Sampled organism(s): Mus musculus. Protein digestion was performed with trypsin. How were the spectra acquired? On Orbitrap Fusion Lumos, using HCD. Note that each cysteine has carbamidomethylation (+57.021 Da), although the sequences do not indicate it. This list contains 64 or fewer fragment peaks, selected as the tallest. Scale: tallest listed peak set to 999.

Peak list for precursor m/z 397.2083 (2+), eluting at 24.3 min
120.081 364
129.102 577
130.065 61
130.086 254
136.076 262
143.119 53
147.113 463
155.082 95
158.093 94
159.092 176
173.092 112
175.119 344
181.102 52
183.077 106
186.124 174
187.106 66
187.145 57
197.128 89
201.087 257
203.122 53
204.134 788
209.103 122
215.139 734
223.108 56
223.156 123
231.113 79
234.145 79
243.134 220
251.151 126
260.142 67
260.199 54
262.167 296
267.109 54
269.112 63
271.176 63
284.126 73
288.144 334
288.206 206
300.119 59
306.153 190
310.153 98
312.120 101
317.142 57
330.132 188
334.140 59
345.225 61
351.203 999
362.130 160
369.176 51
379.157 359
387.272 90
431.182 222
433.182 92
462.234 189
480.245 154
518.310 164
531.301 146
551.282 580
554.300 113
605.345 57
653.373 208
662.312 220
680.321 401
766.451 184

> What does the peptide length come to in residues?
Length: 7 residues.

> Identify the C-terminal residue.
Lysine, i.e. K.

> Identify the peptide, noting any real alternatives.
LEAEFGK 0.99

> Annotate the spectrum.
F immonium: 120.081
y(1)-H2O+: 129.102
y(1)-NH3+: 130.086
y(1)+: 147.113
internal EA-CO: 173.092
internal EA-H2O: 183.077
y(2)-H2O+: 186.124
y(2)-NH3+: 187.106
internal EA: 201.087
y(2)+: 204.134
a(2)+: 215.139
b(2)+: 243.134
internal EAE-H2O: 312.120
internal EAE: 330.132
internal EFG: 334.140
y(3)+: 351.203
y(4)-H2O+: 462.234
y(4)+: 480.245
y(5)+: 551.282
y(6)-H2O+: 662.312
y(6)+: 680.321